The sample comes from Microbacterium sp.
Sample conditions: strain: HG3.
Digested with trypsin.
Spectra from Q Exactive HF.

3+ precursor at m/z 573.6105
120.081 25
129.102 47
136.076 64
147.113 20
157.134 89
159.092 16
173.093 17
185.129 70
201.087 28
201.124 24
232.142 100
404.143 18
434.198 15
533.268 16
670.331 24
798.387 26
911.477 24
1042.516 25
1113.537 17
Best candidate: IAEEYAMLQHVSDGR (firm)
PTMs: none
Chemical formula: C73H115N21O25S
Calculated monoisotopic mass: 1717.8094 Da
Matched intensity: 77%
Bond coverage: 9 of 14
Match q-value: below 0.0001
Measured neutral mass: 1717.810 Da
Order not shown by the fragments: I1-A2, E3-Y5, S12-D13, G14-R15
What each peak is: y2 = 232.142, y4 = 434.198, y5 = 533.268, y6 = 670.331, y7 = 798.387, y8 = 911.477, y9 = 1042.516, y10 = 1113.537, b2 = 185.129, a2 = 157.134, int. AE-CO = 173.093, int. AE = 201.087, Imm-Y = 136.076